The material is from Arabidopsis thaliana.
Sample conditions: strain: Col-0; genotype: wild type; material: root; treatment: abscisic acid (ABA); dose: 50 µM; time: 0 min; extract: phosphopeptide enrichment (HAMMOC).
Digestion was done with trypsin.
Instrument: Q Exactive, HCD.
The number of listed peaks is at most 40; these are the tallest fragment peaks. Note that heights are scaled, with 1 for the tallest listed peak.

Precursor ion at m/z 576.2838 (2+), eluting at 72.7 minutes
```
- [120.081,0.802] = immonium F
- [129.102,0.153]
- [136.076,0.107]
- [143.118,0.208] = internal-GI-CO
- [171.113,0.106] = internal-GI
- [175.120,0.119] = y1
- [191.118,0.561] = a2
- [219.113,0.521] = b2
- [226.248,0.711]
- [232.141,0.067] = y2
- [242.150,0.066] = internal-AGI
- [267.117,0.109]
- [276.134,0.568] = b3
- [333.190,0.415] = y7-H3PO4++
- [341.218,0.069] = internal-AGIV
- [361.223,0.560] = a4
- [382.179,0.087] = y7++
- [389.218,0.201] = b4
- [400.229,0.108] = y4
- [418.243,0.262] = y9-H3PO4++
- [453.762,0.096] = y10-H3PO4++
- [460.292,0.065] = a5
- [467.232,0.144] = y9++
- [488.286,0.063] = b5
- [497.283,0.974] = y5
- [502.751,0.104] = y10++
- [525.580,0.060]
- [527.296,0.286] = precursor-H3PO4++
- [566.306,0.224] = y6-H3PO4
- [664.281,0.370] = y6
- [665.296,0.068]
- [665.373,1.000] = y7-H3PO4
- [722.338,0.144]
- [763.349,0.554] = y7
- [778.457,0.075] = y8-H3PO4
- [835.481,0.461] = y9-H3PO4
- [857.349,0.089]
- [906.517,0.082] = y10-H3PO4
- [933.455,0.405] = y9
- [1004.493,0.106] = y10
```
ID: FAGIVS[Phospho]PPAGR, probability 0.99
Chemical formula: C49H79N14O16P; Monoisotopic mass: 1150.5536 Da; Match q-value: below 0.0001; Order not shown by the fragments: P8-A9